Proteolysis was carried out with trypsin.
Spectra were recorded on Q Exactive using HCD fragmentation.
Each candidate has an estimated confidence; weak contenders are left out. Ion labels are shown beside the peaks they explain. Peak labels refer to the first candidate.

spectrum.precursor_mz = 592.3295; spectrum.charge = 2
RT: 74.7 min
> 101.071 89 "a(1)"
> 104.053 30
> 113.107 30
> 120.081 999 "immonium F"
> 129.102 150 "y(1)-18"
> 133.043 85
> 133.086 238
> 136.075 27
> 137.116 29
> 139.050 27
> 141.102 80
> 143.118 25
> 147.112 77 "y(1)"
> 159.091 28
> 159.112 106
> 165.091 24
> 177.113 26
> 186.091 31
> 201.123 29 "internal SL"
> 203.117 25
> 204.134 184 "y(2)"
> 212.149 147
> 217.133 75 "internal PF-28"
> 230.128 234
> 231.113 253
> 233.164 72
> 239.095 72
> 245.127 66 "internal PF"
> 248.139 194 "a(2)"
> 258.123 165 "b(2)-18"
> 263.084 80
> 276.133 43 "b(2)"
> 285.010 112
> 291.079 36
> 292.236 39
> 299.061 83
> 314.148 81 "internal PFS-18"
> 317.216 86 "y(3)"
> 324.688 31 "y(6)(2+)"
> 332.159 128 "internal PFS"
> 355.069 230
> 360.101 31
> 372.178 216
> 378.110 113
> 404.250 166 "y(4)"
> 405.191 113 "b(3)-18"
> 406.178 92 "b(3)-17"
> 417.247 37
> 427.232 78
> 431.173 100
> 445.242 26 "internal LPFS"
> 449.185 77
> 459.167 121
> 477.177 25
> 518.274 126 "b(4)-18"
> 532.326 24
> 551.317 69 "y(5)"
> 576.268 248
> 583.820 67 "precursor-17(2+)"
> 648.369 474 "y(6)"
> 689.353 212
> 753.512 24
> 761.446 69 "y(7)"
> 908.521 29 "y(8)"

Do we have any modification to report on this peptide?
The answer is no.

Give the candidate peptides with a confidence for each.
- QFFLPFSLGK	confident, 99%

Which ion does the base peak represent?
The peak at m/z 120.081 comes from immonium F, that is, the immonium ion of phenylalanine.